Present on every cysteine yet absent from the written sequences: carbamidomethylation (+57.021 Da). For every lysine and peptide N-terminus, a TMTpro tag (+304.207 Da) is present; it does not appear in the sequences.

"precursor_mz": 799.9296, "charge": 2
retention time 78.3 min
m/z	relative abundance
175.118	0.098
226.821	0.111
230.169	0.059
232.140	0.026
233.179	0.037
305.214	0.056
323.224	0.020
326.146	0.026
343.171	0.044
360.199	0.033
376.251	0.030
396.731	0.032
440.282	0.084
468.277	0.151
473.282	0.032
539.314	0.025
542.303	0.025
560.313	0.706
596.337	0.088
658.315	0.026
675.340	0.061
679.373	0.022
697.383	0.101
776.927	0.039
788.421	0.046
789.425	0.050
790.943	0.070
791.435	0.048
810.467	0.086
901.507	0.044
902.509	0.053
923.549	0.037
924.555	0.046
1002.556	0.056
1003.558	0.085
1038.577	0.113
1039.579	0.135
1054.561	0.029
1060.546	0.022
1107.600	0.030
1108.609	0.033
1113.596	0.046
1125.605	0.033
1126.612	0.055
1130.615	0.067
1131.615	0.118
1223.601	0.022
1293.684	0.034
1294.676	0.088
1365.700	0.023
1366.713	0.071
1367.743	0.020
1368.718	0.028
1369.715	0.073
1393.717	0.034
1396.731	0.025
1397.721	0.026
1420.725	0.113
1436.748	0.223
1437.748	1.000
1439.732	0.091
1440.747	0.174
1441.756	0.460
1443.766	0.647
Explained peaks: nothing assigned
Proposed peptides: unknown
Measured neutral mass: 1597.845 Da

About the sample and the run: Enzyme: trypsin. What were the spectra measured on? Orbitrap Fusion Lumos.